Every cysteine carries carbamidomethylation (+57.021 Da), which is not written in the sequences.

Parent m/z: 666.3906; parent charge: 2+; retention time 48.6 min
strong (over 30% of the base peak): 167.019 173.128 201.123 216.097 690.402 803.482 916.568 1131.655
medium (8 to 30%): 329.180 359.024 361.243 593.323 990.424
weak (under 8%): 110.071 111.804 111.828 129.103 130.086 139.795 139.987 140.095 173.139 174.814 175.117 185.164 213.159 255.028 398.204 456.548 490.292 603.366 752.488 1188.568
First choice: TVSQIISLQ[Deamidated]TLK 0.99
Formula: C59H106N14O20
Intensity explained: 76%
From protein: Ribosomal L1 domain-containing protein 1 (RSL1D1, O76021)
Taxon: Homo sapiens
Peak annotations: 129.103: y1-H2O, 130.086: y1-NH3, 173.128: a2, 201.123: b2, 216.097: SQ internal, 329.180: SQI internal, 361.243: y3, 398.204: b4-H2O, 490.292: y4, 603.366: y5, 690.402: y6, 803.482: y7, 916.568: y8, 1131.655: y10

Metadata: The sample was prepared from Homo sapiens. Enzyme used for proteolysis: trypsin. Fragmentation method: HCD.